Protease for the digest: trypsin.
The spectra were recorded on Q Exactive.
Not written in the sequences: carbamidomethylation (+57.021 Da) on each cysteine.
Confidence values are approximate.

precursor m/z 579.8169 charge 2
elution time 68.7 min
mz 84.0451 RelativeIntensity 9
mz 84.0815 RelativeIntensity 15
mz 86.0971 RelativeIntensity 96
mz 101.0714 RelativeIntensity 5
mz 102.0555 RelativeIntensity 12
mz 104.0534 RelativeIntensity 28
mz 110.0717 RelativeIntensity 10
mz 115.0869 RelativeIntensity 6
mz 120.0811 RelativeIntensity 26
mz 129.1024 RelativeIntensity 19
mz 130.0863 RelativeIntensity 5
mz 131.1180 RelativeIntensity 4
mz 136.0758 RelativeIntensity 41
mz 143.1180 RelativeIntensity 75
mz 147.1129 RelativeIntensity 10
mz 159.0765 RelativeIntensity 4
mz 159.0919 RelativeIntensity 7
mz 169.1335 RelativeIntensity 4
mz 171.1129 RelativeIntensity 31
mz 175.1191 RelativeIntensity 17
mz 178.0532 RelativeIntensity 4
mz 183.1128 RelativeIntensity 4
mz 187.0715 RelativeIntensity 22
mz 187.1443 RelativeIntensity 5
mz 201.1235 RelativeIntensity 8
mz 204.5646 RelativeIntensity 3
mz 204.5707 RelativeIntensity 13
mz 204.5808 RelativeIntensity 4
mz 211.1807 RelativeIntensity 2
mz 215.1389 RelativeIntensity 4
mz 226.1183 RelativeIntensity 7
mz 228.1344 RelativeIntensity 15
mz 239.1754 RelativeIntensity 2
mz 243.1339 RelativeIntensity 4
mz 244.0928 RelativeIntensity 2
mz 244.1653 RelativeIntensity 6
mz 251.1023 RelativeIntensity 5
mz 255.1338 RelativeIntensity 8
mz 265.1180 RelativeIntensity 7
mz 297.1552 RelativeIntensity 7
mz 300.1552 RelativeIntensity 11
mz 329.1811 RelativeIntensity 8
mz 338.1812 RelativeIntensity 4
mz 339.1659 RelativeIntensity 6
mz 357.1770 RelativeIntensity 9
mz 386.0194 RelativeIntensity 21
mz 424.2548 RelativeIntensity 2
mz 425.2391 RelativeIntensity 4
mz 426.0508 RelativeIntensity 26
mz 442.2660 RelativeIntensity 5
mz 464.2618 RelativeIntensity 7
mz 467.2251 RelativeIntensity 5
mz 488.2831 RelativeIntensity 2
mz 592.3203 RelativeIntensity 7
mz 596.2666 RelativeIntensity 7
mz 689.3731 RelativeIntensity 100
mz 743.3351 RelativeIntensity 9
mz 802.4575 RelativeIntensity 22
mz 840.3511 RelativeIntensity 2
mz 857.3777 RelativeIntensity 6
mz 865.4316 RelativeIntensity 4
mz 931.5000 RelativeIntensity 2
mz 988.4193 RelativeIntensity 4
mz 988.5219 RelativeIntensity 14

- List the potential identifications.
  GLGELPQAFAR
Probability correct: 0.99

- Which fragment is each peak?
  84.0451 imm(E-H2O); 86.0971 imm(L/I); 101.0714 imm(Q); 102.0555 imm(E); 120.0811 imm(F); 143.1180 a2; 159.0765 int(GE-CO); 171.1129 b2; 175.1191 y1; 187.0715 int(GE); 215.1389 int(EL-CO); 226.1183 int(PQ); 228.1344 b3; 243.1339 int(EL); 297.1552 int(PQA); 300.1552 int(LGE); 329.1811 a4; 339.1659 b4-H2O; 357.1770 b4; 464.2618 y4; 592.3203 y5; 689.3731 y6; 802.4575 y7; 931.5000 y8; 988.5219 y9

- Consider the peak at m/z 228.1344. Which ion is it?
  At m/z 228.1344: b3, corresponding to the first 3 residues (GLG), charge 1+.

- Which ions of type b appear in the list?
  b2, b3 and b4.

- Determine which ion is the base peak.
  Assignment for m/z 689.3731: y6, i.e. the last 6 residues (PQAFAR), charge 1+.

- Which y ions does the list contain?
  y1, y4, y5, y6, y7, y8 and y9.